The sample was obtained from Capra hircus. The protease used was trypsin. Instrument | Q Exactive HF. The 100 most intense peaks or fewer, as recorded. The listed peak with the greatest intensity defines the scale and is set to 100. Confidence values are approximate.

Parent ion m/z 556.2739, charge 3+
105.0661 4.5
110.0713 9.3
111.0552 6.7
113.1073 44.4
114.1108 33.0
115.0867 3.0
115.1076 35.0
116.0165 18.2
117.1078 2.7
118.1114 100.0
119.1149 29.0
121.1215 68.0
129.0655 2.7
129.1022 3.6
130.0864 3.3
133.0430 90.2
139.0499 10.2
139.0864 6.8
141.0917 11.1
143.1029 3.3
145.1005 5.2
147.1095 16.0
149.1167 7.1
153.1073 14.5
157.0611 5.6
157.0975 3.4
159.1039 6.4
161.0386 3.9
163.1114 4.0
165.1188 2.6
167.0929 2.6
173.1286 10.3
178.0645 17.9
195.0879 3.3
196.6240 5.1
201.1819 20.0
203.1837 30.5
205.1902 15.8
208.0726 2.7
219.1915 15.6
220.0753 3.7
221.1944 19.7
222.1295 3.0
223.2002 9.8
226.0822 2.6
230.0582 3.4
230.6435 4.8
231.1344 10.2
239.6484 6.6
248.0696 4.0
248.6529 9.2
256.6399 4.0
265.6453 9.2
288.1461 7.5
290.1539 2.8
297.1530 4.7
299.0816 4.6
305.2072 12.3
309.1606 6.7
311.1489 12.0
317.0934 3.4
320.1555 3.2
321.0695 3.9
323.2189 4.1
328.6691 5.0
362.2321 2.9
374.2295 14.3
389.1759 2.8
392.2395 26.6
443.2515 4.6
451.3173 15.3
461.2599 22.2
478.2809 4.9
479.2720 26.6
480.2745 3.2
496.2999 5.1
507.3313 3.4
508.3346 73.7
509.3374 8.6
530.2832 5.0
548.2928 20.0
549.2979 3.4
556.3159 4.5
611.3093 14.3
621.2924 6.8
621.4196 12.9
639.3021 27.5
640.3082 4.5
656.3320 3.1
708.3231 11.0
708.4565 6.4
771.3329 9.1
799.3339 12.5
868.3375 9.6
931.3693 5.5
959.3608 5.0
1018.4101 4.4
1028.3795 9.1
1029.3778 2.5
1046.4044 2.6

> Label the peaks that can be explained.
y1	451.32
y2	508.33
y3	621.42
y4	708.46
b1	392.24
b2	479.27
b3	639.30
b4	799.33
b5	959.36
b6	1046.40
b2-H2O	461.26
b3-H2O	621.29
b6-H2O	1028.38
a3	611.31
a4	771.33
a5	931.37
C(cam) immonium	133.04
tag reporter	113.11
tag reporter	114.11
tag reporter	115.11
tag reporter	117.11
tag reporter	118.11
tag reporter	119.11
tag reporter	121.12
b2 iso1	480.27
y2 iso1	509.34
b3 iso1	640.31
b6-H2O iso1	1029.38

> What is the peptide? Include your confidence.
1. [iTRAQ8plex]-SSC[Carbamidomethyl]C[Carbamidomethyl]C[Carbamidomethyl]SLGK[iTRAQ8plex], confident, 99%

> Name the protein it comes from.
Fibrillin-2 (FBN2, A0A452EG89), residues 1592 to 1600.